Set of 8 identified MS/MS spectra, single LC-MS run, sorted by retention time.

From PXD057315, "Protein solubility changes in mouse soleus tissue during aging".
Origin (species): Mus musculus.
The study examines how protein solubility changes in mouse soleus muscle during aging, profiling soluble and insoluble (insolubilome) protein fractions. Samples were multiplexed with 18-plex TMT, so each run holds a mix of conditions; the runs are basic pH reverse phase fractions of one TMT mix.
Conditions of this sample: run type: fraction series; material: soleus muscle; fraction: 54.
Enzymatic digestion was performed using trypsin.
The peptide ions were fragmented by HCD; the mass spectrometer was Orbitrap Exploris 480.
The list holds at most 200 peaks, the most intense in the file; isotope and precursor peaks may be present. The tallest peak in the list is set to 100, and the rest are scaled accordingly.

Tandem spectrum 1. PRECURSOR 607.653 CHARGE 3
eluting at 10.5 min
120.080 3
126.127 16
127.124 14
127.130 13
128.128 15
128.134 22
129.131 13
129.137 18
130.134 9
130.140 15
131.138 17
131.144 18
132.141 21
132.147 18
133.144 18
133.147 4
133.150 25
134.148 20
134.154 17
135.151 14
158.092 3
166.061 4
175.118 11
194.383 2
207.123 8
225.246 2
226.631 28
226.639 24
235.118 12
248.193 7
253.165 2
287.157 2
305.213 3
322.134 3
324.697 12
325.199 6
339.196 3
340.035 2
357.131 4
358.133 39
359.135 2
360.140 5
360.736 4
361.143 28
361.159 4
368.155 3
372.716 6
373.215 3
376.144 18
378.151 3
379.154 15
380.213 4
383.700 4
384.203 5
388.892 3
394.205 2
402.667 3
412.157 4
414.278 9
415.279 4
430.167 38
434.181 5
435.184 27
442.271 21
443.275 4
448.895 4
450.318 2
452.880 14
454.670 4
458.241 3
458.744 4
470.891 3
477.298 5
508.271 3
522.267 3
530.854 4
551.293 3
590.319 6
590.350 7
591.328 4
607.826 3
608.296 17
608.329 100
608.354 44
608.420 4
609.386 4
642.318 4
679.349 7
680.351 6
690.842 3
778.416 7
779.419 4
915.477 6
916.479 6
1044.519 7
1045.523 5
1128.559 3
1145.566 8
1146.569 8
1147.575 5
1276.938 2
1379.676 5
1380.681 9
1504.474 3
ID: [+304.2071]-HPHTEHVQQTFR
Match probability: 99%
Assigned peaks: 175.118: y1; 551.293: y4; 679.349: y5; 778.416: y6; 915.477: y7; 458.241: y7^2+; 1044.519: y8; 1145.566: y9; 1379.676: y11; 442.271: b1; 522.267: b6^2+; 158.092: y1-NH3; 380.213: b4-H2O^2+; 414.278: a1; 120.080: immonium F; 305.213: intact tag; 126.127: reporter ion; 127.124: reporter ion; 127.130: reporter ion; 128.128: reporter ion; 128.134: reporter ion; 129.131: reporter ion; 129.137: reporter ion; 130.134: reporter ion; 130.140: reporter ion; 131.138: reporter ion; 131.144: reporter ion; 132.141: reporter ion; 132.147: reporter ion; 133.144: reporter ion; 133.147: reporter ion; 133.150: reporter ion; 134.148: reporter ion; 134.154: reporter ion; 135.151: reporter ion; 415.279: a1 isotope; 443.275: b1 isotope; 779.419: y6 isotope; 916.479: y7 isotope; 1045.523: y8 isotope; 1146.569: y9 isotope; 1147.575: y9 2nd isotope

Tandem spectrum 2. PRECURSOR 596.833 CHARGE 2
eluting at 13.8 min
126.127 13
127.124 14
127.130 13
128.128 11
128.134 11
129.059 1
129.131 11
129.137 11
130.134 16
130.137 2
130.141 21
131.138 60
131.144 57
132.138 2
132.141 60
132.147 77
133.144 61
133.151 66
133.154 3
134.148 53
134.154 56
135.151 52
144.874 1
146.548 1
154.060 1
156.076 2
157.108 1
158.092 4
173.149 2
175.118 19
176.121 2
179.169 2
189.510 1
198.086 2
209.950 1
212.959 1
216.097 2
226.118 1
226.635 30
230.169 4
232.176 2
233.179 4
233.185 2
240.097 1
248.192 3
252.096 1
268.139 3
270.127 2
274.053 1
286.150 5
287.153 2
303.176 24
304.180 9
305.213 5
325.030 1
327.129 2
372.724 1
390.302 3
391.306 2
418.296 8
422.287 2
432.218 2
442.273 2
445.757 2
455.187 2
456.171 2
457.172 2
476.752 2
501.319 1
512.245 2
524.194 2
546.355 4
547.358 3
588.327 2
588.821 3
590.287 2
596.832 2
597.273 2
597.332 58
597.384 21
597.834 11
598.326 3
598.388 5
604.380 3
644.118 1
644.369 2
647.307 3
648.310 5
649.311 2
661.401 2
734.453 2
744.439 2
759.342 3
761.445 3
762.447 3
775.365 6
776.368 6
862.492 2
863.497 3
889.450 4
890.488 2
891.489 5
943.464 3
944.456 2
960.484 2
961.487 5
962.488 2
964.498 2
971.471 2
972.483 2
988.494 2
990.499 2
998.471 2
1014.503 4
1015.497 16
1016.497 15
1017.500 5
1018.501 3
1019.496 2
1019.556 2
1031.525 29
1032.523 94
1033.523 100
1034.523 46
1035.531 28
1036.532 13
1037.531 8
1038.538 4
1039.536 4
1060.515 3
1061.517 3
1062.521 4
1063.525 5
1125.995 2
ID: [+304.2071]-LQGGTEQR
Match probability: 99%
Assigned peaks: 175.118: y1; 303.176: y2; 432.218: y3; 590.287: y5; 647.307: y6; 775.365: y7; 418.296: b1; 546.355: b2; 761.445: b5; 890.488: b6; 157.108: y1-H2O; 158.092: y1-NH3; 286.150: y2-NH3; 390.302: a1; 862.492: a6; 596.832: precursor^2+; 305.213: intact tag; 126.127: reporter ion; 127.124: reporter ion; 127.130: reporter ion; 128.128: reporter ion; 128.134: reporter ion; 129.131: reporter ion; 129.137: reporter ion; 130.134: reporter ion; 130.137: reporter ion; 130.141: reporter ion; 131.138: reporter ion; 131.144: reporter ion; 132.138: reporter ion; 132.141: reporter ion; 132.147: reporter ion; 133.144: reporter ion; 133.151: reporter ion; 133.154: reporter ion; 134.148: reporter ion; 134.154: reporter ion; 135.151: reporter ion; 176.121: y1 isotope; 287.153: y2-NH3 isotope; 304.180: y2 isotope; 547.358: b2 isotope; 776.368: y7 isotope

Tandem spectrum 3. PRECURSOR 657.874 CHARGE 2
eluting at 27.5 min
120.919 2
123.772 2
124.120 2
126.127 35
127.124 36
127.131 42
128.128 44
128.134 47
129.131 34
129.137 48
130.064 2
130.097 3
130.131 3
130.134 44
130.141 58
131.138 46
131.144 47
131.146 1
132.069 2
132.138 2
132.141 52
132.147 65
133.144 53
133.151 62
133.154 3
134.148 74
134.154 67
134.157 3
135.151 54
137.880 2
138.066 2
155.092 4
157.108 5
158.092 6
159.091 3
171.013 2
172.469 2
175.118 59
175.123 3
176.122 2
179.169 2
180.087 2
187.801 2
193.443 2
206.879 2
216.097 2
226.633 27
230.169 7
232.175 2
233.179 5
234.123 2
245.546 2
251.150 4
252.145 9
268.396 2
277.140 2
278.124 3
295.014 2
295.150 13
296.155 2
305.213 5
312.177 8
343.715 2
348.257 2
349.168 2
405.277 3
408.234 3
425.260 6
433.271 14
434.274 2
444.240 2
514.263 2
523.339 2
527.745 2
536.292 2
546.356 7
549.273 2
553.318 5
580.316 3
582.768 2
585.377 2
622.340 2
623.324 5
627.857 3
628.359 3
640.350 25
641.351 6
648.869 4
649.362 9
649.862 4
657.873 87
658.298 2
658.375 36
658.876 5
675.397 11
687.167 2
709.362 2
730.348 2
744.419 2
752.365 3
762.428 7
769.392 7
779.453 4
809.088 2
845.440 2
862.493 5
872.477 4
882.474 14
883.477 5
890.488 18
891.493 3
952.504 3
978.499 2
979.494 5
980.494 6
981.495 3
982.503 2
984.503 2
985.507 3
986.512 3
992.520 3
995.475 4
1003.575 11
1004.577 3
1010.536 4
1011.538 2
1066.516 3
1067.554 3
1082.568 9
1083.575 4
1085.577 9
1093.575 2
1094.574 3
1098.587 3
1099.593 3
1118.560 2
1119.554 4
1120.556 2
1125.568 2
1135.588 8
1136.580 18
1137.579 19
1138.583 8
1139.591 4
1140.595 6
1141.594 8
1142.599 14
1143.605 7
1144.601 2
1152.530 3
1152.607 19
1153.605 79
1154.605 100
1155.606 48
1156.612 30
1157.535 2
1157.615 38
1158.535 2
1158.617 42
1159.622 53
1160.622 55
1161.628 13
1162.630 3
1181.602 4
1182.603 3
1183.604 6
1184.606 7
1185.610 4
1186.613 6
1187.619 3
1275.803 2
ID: [+304.2071]-QLESQLHR
Match probability: 99%
Assigned peaks: 175.118: y1; 312.177: y2; 425.260: y3; 553.318: y4; 640.350: y5; 769.392: y6; 882.474: y7; 433.271: b1; 546.356: b2; 675.397: b3; 762.428: b4; 890.488: b5; 1003.575: b6; 157.108: y1-H2O; 158.092: y1-NH3; 295.150: y2-NH3; 408.234: y3-NH3; 536.292: y4-NH3; 622.340: y5-H2O; 623.324: y5-NH3; 752.365: y6-NH3; 744.419: b4-H2O; 872.477: b5-H2O; 405.277: a1; 862.493: a5; 648.869: precursor-H2O^2+; 649.362: precursor-NH3^2+; 657.873: precursor^2+; 305.213: intact tag; 126.127: reporter ion; 127.124: reporter ion; 127.131: reporter ion; 128.128: reporter ion; 128.134: reporter ion; 129.131: reporter ion; 129.137: reporter ion; 130.131: reporter ion; 130.134: reporter ion; 130.141: reporter ion; 131.138: reporter ion; 131.144: reporter ion; 131.146: reporter ion; 132.138: reporter ion; 132.141: reporter ion; 132.147: reporter ion; 133.144: reporter ion; 133.151: reporter ion; 133.154: reporter ion; 134.148: reporter ion; 134.154: reporter ion; 134.157: reporter ion; 135.151: reporter ion; 176.122: y1 isotope; 296.155: y2-NH3 isotope; 434.274: b1 isotope; 641.351: y5 isotope; 649.862: precursor-NH3^2+ isotope; 658.375: precursor^2+ isotope; 658.876: precursor^2+ 2nd isotope; 883.477: y7 isotope; 891.493: b5 isotope; 1004.577: b6 isotope

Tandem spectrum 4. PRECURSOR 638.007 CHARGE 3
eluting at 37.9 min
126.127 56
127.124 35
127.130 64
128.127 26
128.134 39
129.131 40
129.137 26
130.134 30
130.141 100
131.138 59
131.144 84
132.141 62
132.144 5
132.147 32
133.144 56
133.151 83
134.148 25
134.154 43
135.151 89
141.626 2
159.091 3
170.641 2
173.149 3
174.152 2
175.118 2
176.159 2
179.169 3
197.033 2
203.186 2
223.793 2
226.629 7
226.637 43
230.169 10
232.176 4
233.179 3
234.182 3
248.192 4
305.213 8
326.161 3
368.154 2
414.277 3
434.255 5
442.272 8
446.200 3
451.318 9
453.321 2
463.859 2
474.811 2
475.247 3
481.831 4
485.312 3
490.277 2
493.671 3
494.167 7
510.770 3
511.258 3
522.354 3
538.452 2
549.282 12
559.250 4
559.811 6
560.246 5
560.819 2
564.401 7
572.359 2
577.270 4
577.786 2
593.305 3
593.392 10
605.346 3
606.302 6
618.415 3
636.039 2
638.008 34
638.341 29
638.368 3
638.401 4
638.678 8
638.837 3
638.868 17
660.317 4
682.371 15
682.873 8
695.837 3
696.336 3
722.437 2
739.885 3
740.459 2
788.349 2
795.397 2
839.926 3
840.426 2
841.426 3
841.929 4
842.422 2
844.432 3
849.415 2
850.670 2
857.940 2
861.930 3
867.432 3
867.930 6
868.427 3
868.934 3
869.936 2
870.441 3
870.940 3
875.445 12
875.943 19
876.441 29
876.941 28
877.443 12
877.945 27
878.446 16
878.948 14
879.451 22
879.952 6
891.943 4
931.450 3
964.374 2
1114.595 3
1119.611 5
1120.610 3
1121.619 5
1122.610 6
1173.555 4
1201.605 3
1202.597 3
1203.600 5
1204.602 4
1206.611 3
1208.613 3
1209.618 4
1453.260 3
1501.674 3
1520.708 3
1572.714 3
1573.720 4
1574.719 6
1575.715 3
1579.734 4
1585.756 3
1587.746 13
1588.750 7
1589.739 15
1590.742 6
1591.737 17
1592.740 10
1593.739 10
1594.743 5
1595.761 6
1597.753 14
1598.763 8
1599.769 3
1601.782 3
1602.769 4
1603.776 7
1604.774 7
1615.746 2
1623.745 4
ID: [+304.2071]-EDGWRGGQEAAK[+304.2071]
Match probability: 90%
Assigned peaks: 451.318: y1; 522.354: y2; 593.392: y3; 722.437: y4; 682.371: y10^2+; 739.885: y11^2+; 434.255: b1; 549.282: b2; 606.302: b3; 660.317: b9^2+; 695.837: b10^2+; 931.450: b5-NH3; 1173.555: b8-NH3; 638.008: precursor^3+; 159.091: immonium W; 305.213: intact tag; 126.127: reporter ion; 127.124: reporter ion; 127.130: reporter ion; 128.127: reporter ion; 128.134: reporter ion; 129.131: reporter ion; 129.137: reporter ion; 130.134: reporter ion; 130.141: reporter ion; 131.138: reporter ion; 131.144: reporter ion; 132.141: reporter ion; 132.144: reporter ion; 132.147: reporter ion; 133.144: reporter ion; 133.151: reporter ion; 134.148: reporter ion; 134.154: reporter ion; 135.151: reporter ion; 638.341: precursor^3+ isotope; 638.678: precursor^3+ 2nd isotope; 682.873: y10^2+ isotope; 696.336: b10^2+ isotope

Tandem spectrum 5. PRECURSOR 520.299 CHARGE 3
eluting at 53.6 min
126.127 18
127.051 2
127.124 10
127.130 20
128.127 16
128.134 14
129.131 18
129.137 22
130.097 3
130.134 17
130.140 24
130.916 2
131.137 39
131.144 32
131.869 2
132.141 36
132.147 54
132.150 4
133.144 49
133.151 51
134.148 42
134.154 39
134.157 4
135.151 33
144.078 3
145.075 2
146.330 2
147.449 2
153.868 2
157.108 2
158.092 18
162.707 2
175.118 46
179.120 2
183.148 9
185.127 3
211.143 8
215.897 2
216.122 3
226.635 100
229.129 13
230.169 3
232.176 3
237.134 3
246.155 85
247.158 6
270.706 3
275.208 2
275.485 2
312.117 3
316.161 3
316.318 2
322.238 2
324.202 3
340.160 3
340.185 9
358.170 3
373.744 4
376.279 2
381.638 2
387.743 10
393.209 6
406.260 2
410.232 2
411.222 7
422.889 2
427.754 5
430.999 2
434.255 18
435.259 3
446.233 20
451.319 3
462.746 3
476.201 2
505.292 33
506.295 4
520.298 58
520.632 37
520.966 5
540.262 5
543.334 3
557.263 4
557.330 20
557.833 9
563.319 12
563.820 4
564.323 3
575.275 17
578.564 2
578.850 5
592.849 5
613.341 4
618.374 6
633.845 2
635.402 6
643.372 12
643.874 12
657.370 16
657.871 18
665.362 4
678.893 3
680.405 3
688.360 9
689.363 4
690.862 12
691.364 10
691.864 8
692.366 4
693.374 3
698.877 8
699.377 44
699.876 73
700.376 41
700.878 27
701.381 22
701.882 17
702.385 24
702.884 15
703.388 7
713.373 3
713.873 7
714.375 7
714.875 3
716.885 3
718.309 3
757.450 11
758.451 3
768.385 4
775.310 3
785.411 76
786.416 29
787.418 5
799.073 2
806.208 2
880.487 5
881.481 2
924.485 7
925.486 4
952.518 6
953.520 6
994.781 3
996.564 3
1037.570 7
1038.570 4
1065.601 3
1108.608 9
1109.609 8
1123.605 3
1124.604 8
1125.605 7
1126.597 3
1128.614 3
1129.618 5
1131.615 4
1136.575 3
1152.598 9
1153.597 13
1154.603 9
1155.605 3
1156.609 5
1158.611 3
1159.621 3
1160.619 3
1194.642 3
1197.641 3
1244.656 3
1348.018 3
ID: [+304.2071]-EALRPLEAEAR
Match probability: 99%
Assigned peaks: 175.118: y1; 246.155: y2; 446.233: y4; 575.275: y5; 688.360: y6; 785.411: y7; 393.209: y7^2+; 563.319: y10^2+; 434.255: b1; 505.292: b2; 618.374: b3; 387.743: b4^2+; 557.330: b7^2+; 592.849: b8^2+; 657.370: b9^2+; 157.108: y1-H2O; 158.092: y1-NH3; 229.129: y2-NH3; 358.170: y3-NH3; 557.263: y5-H2O; 768.385: y7-NH3; 924.485: y8-NH3; 462.746: y8-NH3^2+; 1037.570: y9-NH3; 1108.608: y10-NH3; 757.450: b4-NH3; 427.754: b5-NH3^2+; 406.260: a1; 520.298: precursor^3+; 183.148: PL-CO internal; 185.127: AL internal; 211.143: PL internal; 340.185: PLE internal; 411.222: PLEA internal; 540.262: PLEAE internal; 126.127: reporter ion; 127.124: reporter ion; 127.130: reporter ion; 128.127: reporter ion; 128.134: reporter ion; 129.131: reporter ion; 129.137: reporter ion; 130.134: reporter ion; 130.140: reporter ion; 131.137: reporter ion; 131.144: reporter ion; 132.141: reporter ion; 132.147: reporter ion; 132.150: reporter ion; 133.144: reporter ion; 133.151: reporter ion; 134.148: reporter ion; 134.154: reporter ion; 134.157: reporter ion; 135.151: reporter ion; 247.158: y2 isotope; 435.259: b1 isotope; 506.295: b2 isotope; 520.632: precursor^3+ isotope; 520.966: precursor^3+ 2nd isotope; 557.833: b7^2+ isotope; 563.820: y10^2+ isotope; 564.323: y10^2+ 2nd isotope; 657.871: b9^2+ isotope; 689.363: y6 isotope; 758.451: b4-NH3 isotope; 786.416: y7 isotope; 787.418: y7 2nd isotope; 925.486: y8-NH3 isotope; 1038.570: y9-NH3 isotope; 1109.609: y10-NH3 isotope

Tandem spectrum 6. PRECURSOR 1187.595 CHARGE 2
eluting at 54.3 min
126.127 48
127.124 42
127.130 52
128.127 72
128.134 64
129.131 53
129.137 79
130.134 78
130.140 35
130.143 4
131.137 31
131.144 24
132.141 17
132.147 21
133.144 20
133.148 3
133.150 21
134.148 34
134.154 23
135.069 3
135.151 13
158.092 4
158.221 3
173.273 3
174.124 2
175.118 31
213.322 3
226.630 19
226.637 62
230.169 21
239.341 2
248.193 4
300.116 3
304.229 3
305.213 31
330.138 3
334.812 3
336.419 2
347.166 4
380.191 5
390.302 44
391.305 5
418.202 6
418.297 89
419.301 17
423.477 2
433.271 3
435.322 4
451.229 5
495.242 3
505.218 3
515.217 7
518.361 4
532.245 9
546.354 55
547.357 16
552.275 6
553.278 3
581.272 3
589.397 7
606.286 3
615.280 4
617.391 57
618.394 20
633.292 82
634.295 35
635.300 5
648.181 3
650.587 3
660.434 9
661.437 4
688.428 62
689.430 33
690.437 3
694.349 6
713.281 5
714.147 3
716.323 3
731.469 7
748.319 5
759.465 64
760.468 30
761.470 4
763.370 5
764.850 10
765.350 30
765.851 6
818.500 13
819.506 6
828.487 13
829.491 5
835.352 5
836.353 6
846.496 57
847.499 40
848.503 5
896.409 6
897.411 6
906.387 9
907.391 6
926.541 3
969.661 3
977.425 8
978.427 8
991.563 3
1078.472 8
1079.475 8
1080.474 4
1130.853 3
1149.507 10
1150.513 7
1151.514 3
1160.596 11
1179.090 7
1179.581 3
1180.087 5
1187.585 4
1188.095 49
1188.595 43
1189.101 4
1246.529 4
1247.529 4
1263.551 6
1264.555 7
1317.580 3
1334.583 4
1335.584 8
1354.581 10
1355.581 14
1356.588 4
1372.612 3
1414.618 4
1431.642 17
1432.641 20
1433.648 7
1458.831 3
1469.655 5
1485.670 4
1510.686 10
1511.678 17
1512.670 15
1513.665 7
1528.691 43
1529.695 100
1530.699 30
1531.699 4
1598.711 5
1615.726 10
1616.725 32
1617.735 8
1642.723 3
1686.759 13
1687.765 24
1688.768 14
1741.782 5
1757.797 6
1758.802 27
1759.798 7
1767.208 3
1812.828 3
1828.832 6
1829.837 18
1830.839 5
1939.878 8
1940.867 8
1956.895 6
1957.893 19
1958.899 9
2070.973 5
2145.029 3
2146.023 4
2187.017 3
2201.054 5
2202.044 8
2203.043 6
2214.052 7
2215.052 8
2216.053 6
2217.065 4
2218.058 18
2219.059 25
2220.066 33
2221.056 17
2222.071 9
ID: [+304.2071]-IQAAASPPANATAASDTNAGDR
Match probability: 99%
Assigned peaks: 175.118: y1; 347.166: y3; 418.202: y4; 532.245: y5; 633.292: y6; 748.319: y7; 835.352: y8; 906.387: y9; 977.425: y10; 1078.472: y11; 1149.507: y12; 1263.551: y13; 1334.583: y14; 1431.642: y15; 716.323: y15^2+; 1528.691: y16; 764.850: y16^2+; 1615.726: y17; 1686.759: y18; 1757.797: y19; 1828.832: y20; 1956.895: y21; 418.297: b1; 546.354: b2; 617.391: b3; 688.428: b4; 759.465: b5; 846.496: b6; 158.092: y1-NH3; 330.138: y3-NH3; 515.217: y5-NH3; 615.280: y6-H2O; 1246.529: y13-NH3; 1414.618: y15-NH3; 1510.686: y16-H2O; 1511.678: y16-NH3; 1939.878: y21-NH3; 828.487: b6-H2O; 390.302: a1; 518.361: a2; 589.397: a3; 660.434: a4; 731.469: a5; 818.500: a6; 1179.090: precursor-NH3^2+; 380.191: PPAN internal; 451.229: PPANA internal; 552.275: PPANAT internal; 305.213: intact tag; 126.127: reporter ion; 127.124: reporter ion; 127.130: reporter ion; 128.127: reporter ion; 128.134: reporter ion; 129.131: reporter ion; 129.137: reporter ion; 130.134: reporter ion; 130.140: reporter ion; 130.143: reporter ion; 131.137: reporter ion; 131.144: reporter ion; 132.141: reporter ion; 132.147: reporter ion; 133.144: reporter ion; 133.148: reporter ion; 133.150: reporter ion; 134.148: reporter ion; 134.154: reporter ion; 135.151: reporter ion; 391.305: a1 isotope; 419.301: b1 isotope; 547.357: b2 isotope; 553.278: PPANAT internal isotope; 618.394: b3 isotope; 634.295: y6 isotope; 635.300: y6 2nd isotope; 661.437: a4 isotope; 689.430: b4 isotope; 690.437: b4 2nd isotope; 760.468: b5 isotope; 761.470: b5 2nd isotope; 819.506: a6 isotope; 829.491: b6-H2O isotope; 847.499: b6 isotope; 848.503: b6 2nd isotope; 907.391: y9 isotope; 978.427: y10 isotope; 1079.475: y11 isotope; 1080.474: y11 2nd isotope; 1150.513: y12 isotope; 1151.514: y12 2nd isotope; 1247.529: y13-NH3 isotope; 1264.555: y13 isotope; 1432.641: y15 isotope; 1433.648: y15 2nd isotope; 1512.670: y16-NH3 isotope; 1513.665: y16-NH3 2nd isotope; 1687.765: y18 isotope; 1688.768: y18 2nd isotope; 1940.867: y21-NH3 isotope

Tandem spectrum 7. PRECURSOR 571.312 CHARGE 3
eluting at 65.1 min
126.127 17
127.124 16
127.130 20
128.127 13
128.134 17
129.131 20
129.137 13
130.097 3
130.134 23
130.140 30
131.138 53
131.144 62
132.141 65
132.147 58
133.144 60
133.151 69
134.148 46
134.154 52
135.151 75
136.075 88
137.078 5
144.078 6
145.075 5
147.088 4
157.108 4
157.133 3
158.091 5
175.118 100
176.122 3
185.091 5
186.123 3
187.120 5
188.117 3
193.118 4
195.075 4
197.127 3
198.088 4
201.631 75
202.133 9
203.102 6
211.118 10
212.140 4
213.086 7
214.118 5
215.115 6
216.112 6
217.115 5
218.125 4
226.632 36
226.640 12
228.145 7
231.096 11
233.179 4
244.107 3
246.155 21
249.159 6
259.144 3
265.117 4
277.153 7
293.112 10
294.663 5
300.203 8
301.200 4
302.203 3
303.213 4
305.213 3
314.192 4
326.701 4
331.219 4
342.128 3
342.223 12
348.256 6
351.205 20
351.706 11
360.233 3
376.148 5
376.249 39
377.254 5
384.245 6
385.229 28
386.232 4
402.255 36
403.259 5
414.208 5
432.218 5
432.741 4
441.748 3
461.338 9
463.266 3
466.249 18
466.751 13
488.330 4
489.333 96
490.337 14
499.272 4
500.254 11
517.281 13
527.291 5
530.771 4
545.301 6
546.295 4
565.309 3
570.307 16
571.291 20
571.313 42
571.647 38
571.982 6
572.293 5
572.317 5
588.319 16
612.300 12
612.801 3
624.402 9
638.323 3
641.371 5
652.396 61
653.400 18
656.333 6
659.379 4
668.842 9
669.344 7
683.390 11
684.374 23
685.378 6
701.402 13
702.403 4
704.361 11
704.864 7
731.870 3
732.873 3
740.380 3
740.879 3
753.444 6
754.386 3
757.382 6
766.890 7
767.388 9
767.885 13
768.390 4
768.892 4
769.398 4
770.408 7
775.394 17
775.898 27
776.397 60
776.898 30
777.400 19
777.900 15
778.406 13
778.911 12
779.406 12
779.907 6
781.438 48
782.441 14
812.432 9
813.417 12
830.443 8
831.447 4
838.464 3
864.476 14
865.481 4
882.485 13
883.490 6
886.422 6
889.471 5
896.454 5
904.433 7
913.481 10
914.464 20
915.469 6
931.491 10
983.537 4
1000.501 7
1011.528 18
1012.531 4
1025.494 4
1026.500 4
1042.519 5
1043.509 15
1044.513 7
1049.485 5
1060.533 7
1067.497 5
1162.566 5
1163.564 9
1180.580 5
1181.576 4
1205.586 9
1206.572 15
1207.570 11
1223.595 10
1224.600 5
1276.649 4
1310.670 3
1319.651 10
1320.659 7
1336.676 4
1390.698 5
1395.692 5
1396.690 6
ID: [+304.2071]-ALYETELADARR
Match probability: 99%
Assigned peaks: 175.118: y1; 331.219: y2; 402.255: y3; 201.631: y3^2+; 517.281: y4; 259.144: y4^2+; 588.319: y5; 294.663: y5^2+; 701.402: y6; 351.205: y6^2+; 830.443: y7; 931.491: y8; 466.249: y8^2+; 1060.533: y9; 530.771: y9^2+; 1223.595: y10; 612.300: y10^2+; 1336.676: y11; 668.842: y11^2+; 376.249: b1; 489.333: b2; 652.396: b3; 781.438: b4; 882.485: b5; 1011.528: b6; 1310.670: b9; 157.108: y1-H2O; 158.091: y1-NH3; 314.192: y2-NH3; 384.245: y3-H2O; 385.229: y3-NH3; 193.118: y3-NH3^2+; 499.272: y4-H2O; 500.254: y4-NH3; 683.390: y6-H2O; 684.374: y6-NH3; 812.432: y7-H2O; 813.417: y7-NH3; 913.481: y8-H2O; 914.464: y8-NH3; 1042.519: y9-H2O; 1043.509: y9-NH3; 1205.586: y10-H2O; 1206.572: y10-NH3; 1319.651: y11-NH3; 864.476: b5-H2O; 348.256: a1; 461.338: a2; 624.402: a3; 753.444: a4; 983.537: a6; 565.309: precursor-H2O^3+; 571.313: precursor^3+; 203.102: ET-CO internal; 213.086: ET-H2O internal; 228.145: AR internal; 231.096: ET internal; 249.159: LY-CO internal; 265.117: YE-CO internal; 277.153: LY internal; 293.112: YE internal; 414.208: ADAR internal; 136.075: immonium Y; 305.213: intact tag; 126.127: reporter ion; 127.124: reporter ion; 127.130: reporter ion; 128.127: reporter ion; 128.134: reporter ion; 129.131: reporter ion; 129.137: reporter ion; 130.134: reporter ion; 130.140: reporter ion; 131.138: reporter ion; 131.144: reporter ion; 132.141: reporter ion; 132.147: reporter ion; 133.144: reporter ion; 133.151: reporter ion; 134.148: reporter ion; 134.154: reporter ion; 135.151: reporter ion; 137.078: immonium Y isotope; 176.122: y1 isotope; 202.133: y3^2+ isotope; 351.706: y6^2+ isotope; 377.254: b1 isotope; 386.232: y3-NH3 isotope; 403.259: y3 isotope; 466.751: y8^2+ isotope; 490.337: b2 isotope; 571.647: precursor^3+ isotope; 571.982: precursor^3+ 2nd isotope; 572.317: precursor^3+ 3rd isotope; 612.801: y10^2+ isotope; 653.400: b3 isotope; 669.344: y11^2+ isotope; 685.378: y6-NH3 isotope; 702.403: y6 isotope; 782.441: b4 isotope; 831.447: y7 isotope; 865.481: b5-H2O isotope; 883.490: b5 isotope; 915.469: y8-NH3 isotope; 1012.531: b6 isotope; 1044.513: y9-NH3 isotope; 1207.570: y10-NH3 isotope; 1224.600: y10 isotope; 1320.659: y11-NH3 isotope

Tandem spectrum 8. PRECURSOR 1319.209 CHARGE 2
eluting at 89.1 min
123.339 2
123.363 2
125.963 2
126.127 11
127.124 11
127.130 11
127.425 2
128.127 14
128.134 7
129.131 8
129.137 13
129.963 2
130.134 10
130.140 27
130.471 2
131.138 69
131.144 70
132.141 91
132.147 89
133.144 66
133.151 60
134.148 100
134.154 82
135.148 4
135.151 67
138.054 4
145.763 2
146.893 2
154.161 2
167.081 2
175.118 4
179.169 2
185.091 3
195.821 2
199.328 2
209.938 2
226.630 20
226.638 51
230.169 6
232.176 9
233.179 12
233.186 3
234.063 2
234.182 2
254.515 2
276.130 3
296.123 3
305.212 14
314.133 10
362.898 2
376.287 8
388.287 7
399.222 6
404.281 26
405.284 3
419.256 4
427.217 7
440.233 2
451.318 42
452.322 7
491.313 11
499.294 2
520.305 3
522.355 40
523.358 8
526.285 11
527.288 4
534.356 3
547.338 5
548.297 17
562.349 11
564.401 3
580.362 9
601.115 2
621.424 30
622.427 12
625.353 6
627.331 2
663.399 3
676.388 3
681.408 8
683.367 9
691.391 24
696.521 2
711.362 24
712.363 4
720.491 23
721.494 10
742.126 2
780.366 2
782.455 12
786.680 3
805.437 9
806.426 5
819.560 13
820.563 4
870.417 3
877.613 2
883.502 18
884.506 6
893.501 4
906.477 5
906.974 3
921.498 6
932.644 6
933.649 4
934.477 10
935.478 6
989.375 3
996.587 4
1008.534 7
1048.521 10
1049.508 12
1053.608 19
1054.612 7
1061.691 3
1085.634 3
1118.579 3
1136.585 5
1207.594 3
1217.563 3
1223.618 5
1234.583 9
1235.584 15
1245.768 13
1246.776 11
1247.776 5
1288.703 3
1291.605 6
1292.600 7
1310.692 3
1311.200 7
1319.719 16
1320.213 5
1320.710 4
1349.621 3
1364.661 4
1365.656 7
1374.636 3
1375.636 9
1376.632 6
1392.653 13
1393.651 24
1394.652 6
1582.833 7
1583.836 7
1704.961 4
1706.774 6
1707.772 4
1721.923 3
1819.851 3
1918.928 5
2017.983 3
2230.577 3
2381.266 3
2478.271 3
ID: [+304.2071]-VSAENENGEGTPSEIVVVAK[+304.2071]
Match probability: 99%
Assigned peaks: 451.318: y1; 522.355: y2; 621.424: y3; 720.491: y4; 819.560: y5; 932.644: y6; 1061.691: y7; 1245.768: y9; 404.281: b1; 491.313: b2; 562.349: b3; 691.391: b4; 805.437: b5; 934.477: b6; 1048.521: b7; 1234.583: b9; 1291.605: b10; 1392.653: b11; 1217.563: b9-NH3; 1374.636: b11-H2O; 1375.636: b11-NH3; 376.287: a1; 534.356: a3; 663.399: a4; 906.477: a6; 1364.661: a11; 1310.692: precursor-NH3^2+; 296.123: PSE-H2O internal; 314.133: PSE internal; 427.217: PSEI internal; 526.285: PSEIV internal; 625.353: PSEIVV internal; 305.212: intact tag; 126.127: reporter ion; 127.124: reporter ion; 127.130: reporter ion; 128.127: reporter ion; 128.134: reporter ion; 129.131: reporter ion; 129.137: reporter ion; 130.134: reporter ion; 130.140: reporter ion; 131.138: reporter ion; 131.144: reporter ion; 132.141: reporter ion; 132.147: reporter ion; 133.144: reporter ion; 133.151: reporter ion; 134.148: reporter ion; 134.154: reporter ion; 135.148: reporter ion; 135.151: reporter ion; 405.284: b1 isotope; 452.322: y1 isotope; 523.358: y2 isotope; 527.288: PSEIV internal isotope; 622.427: y3 isotope; 721.494: y4 isotope; 820.563: y5 isotope; 933.649: y6 isotope; 935.478: b6 isotope; 1246.776: y9 isotope; 1247.776: y9 2nd isotope; 1292.600: b10 isotope; 1311.200: precursor-NH3^2+ isotope; 1365.656: a11 isotope; 1376.632: b11-NH3 isotope